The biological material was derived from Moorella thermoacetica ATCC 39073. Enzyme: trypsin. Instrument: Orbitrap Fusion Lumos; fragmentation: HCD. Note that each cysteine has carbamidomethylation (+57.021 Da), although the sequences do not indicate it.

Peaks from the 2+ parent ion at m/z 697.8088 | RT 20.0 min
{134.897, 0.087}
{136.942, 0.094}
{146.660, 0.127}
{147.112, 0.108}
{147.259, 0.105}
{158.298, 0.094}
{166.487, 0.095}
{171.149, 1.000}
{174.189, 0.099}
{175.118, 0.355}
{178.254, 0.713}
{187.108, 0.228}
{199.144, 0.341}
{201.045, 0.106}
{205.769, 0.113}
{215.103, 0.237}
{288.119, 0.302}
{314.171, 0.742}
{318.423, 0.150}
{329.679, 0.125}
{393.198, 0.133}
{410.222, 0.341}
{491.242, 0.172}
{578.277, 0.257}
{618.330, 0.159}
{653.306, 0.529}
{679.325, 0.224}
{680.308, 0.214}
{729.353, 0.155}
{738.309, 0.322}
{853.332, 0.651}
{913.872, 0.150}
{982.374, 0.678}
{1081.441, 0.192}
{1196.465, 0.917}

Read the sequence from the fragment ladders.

With a charge of 2+, the precursor at m/z 697.8088 amounts to 1393.603 Da as a neutral molecule.

In the y series, reading runs from the C-terminus and begins at water plus a proton (19.018):
y1 147.112: +128.094 = K
y? 491.242: +344.130 = an unresolved gap
y? 578.277: +87.035 = S
y? 738.309: +160.032 = C(+57.02)
y? 853.332: +115.023 = a gap consistent with D
y? 982.374: +129.042 = E
y? 1081.441: +99.067 = V
y? 1196.465: +115.024 = D
From the last y ion to the intact peptide (MH+): 198.15 = a gap consistent with V + V

b ions: N-terminus first, starting mass one proton (1.007):
b2 199.144: +198.137 = a gap consistent with V + V
b3 314.171: +115.027 = D

Result: (198.137 Da)DVE(115.023 Da)CS(344.130 Da)K, incomplete where a mass is shown.

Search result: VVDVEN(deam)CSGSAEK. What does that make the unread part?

198.137: VV, 198.137 by calculation
115.023: N(deam), 115.027 by calculation
344.130: GSAE, 344.133 by calculation
The whole peptide comes to 1393.603 Da, against 1393.603 measured.

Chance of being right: 0.99
Peak labels:
y1	147.112
a2	171.149
int VD-CO	187.108
b2	199.144
int VD	215.103
int SAE	288.119
b3	314.171
y5	491.242
y6	578.277
y7	738.309
y8	853.332
y9	982.374
y10	1081.441
y11	1196.465